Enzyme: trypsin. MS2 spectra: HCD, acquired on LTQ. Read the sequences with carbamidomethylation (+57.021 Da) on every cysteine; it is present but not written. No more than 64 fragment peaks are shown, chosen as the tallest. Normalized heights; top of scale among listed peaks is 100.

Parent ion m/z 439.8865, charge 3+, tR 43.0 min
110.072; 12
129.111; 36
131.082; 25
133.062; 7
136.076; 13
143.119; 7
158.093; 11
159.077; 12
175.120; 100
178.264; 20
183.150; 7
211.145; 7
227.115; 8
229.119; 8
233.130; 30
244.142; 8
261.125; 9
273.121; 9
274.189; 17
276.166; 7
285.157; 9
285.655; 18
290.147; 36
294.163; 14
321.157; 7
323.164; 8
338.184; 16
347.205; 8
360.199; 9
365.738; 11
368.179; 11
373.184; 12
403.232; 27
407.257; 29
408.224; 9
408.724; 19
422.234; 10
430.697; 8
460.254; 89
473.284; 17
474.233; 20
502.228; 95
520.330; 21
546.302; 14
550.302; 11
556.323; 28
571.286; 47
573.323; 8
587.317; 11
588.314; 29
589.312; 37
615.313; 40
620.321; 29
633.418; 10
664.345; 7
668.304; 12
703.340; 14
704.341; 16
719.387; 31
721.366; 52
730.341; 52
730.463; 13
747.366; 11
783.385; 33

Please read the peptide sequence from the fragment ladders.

With m/z 439.8865 and charge 3+, the precursor has a neutral mass of 1316.638 Da.

y series, read from the C-terminus, beginning at water plus a proton (19.018):
y1 175.120: +156.102 = R
y2 290.147: +115.027 = D
y3 403.232: +113.085 = L/I
y4 460.254: +57.022 = G
y5 588.314: +128.060 = Q
y6 703.340: +115.026 = D
Subtracting the last y ion from MH+: 614.30 = an unresolved gap

b ladder, read from the N-terminal end, beginning with a proton (1.007):
b2 244.142: +243.135 = a gap, perhaps D + K, or R + S
b3 373.184: +129.042 = E
b4 502.228: +129.044 = E
b5 615.313: +113.085 = L/I
b6 730.341: +115.028 = D

Result: [gap 243.135]EELDQGLDR, incomplete where a mass is shown. Any L could be I.

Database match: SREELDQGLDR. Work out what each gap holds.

The gap of 243.135 is SR, calculated 243.133.
Calculated mass 1316.632 Da; observed 1316.638 Da.

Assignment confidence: 99%
Peak annotations: y1 +R 175.120 | y2 +D 290.147 | y3 +L 403.232 | y4 +G 460.254 | y5 +Q 588.314 | y6 +D 703.340 | b2 +SR 244.142 | b3 +E 373.184 | b4 +E 502.228 | b5 +L 615.313 | b6 +D 730.341 | y1-NH3 158.093 | y2-NH3 273.121 | y5-NH3 571.286 | y5-H2O++ 285.655 | b2-NH3 227.115 | a4 474.233 | a5 587.317 | internal LD 229.119